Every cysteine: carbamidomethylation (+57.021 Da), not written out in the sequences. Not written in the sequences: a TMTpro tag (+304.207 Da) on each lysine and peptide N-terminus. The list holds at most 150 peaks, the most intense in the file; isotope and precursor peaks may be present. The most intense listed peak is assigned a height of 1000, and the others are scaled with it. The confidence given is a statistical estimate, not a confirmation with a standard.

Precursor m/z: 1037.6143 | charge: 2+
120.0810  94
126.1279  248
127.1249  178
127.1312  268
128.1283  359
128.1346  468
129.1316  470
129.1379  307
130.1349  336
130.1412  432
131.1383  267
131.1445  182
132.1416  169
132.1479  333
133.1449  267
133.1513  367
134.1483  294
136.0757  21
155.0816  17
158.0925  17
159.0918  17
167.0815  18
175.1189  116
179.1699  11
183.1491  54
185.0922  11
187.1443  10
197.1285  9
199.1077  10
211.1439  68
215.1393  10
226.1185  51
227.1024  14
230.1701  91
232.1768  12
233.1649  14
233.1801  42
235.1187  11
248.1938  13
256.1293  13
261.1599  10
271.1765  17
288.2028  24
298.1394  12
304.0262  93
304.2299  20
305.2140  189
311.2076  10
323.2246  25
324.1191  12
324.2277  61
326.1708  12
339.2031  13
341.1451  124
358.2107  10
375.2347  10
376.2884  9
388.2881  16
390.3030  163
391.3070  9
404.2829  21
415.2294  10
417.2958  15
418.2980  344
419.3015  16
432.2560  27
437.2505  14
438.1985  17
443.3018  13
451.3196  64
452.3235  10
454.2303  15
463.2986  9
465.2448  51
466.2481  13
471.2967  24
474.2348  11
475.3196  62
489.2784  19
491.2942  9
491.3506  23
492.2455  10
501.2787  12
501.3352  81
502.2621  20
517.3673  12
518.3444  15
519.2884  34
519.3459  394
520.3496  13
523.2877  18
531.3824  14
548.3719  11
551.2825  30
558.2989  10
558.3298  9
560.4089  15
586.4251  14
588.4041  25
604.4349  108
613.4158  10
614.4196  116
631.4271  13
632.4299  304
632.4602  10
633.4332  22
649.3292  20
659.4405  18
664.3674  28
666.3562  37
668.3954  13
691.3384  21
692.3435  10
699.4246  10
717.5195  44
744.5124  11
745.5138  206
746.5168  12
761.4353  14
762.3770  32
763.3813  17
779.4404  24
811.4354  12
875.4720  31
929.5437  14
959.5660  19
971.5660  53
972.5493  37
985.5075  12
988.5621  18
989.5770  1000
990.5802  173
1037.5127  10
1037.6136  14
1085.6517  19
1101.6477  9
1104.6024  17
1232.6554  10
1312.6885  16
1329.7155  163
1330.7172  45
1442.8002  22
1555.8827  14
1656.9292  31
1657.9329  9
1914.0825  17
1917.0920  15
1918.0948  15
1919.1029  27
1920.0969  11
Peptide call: LTIIPQDPILFSGSLR
Reliability: 0.99
Other candidates: none in contention
Modified residues: only the fixed ones
Molecular formula: C90[13C]7H161N21[15N]2O26
Theoretical neutral mass: 2073.2159 Da
Precursor error: -0.9 ppm
Cleavages seen: 14 of 15
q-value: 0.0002
Measured neutral mass: 2073.214 Da
Peaks accounted for:
mz,ion
120.0810,F immonium
126.1279,reporter ion
127.1249,reporter ion
127.1312,reporter ion
128.1283,reporter ion
128.1346,reporter ion
129.1316,reporter ion
129.1379,reporter ion
130.1349,reporter ion
130.1412,reporter ion
131.1383,reporter ion
131.1445,reporter ion
132.1416,reporter ion
132.1479,reporter ion
133.1449,reporter ion
133.1513,reporter ion
134.1483,reporter ion
158.0925,y(1)-17
175.1189,y(1)
183.1491,IP-28 internal
187.1443,TI-28 internal
197.1285,TI-18 internal
211.1439,IP internal
215.1393,TI internal
226.1185,PQ internal
233.1649,LF-28 internal
261.1599,LF internal
271.1765,y(2)-17
288.2028,y(2)
305.2140,intact tag
324.2277,IIP internal
326.1708,DPI internal
339.2031,IPQ internal
341.1451,PQD internal
358.2107,y(3)-17
375.2347,y(3)
390.3030,a(1)
391.3070,a(1) iso1
415.2294,y(4)-17
418.2980,b(1)
419.3015,b(1) iso1
432.2560,y(4)
438.1985,PQDP internal
454.2303,IPQD internal
471.2967,PILF internal
491.3506,a(2)
501.2787,y(5)-18
501.3352,b(2)-18
502.2621,y(5)-17
519.2884,y(5)
519.3459,b(2)
520.3496,b(2) iso1
551.2825,PQDPI internal
558.3298,PILFS internal
604.4349,a(3)
614.4196,b(3)-18
632.4299,b(3)
633.4332,b(3) iso1
649.3292,y(6)-17
664.3674,PQDPIL internal
666.3562,y(6)
717.5195,a(4)
745.5138,b(4)
746.5168,b(4) iso1
761.4353,y(7)-18
779.4404,y(7)
971.5660,y(9)-18
972.5493,y(9)-17
989.5770,y(9)
990.5802,y(9) iso1
1037.6136,p(2+)
1085.6517,b(7)
1104.6024,y(10)
1232.6554,y(11)
1312.6885,y(12)-17
1329.7155,y(12)
1330.7172,y(12) iso1
1442.8002,y(13)
1555.8827,y(14)
1656.9292,y(15)
1657.9329,y(15) iso1

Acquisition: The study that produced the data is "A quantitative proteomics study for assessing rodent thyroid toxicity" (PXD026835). Biological source: Rattus norvegicus. Conditions of this sample: strain: Wistar (RjHan:WI), male; material: liver; fraction: 1. Cleaved with trypsin. MS2 spectra: HCD, acquired on Q Exactive HF.